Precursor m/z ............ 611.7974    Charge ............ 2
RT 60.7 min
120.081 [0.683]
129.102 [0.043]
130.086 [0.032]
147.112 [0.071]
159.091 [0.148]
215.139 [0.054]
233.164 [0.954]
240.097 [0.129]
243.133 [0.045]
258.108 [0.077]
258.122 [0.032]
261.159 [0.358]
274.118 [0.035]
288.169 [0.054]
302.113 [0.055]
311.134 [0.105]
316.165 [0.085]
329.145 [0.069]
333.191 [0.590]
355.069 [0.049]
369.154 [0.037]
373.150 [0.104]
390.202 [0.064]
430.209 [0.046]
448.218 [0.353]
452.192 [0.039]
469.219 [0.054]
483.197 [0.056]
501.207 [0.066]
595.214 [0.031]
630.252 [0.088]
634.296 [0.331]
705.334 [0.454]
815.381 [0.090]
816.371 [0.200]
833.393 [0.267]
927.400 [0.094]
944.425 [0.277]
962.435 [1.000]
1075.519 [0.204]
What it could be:
1. FLEQAWDWK, probability 0.99
PTMs: none | Mass error: -1.3 ppm | Bond coverage: 8 of 8 | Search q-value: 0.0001
Annotation:
immonium F: 120.081
y1-H2O: 129.102
y1-NH3: 130.086
y1: 147.112
immonium W: 159.091
internal-LE-CO: 215.139
a2: 233.164
internal-EQ-H2O: 240.097
internal-LE: 243.133
internal-EQ: 258.108
internal-AW: 258.122
b2: 261.159
internal-WD-CO: 274.118
internal-WD: 302.113
internal-EQA-H2O: 311.134
y2-NH3: 316.165
internal-EQA: 329.145
y2: 333.191
internal-AWD: 373.150
b3: 390.202
y3-H2O: 430.209
y3: 448.218
internal-QAWD: 501.207
y4: 634.296
y5: 705.334
y6-H2O: 815.381
y6-NH3: 816.371
y6: 833.393
y7-H2O: 944.425
y7: 962.435
y8: 1075.519

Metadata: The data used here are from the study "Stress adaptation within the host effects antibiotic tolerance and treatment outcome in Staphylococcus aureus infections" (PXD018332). Sample source (organism): Staphylococcus aureus. Experimental condition: extract: insoluble protein fraction, trypsin digest. Protease for the digest: trypsin. MS instrument: Q Exactive.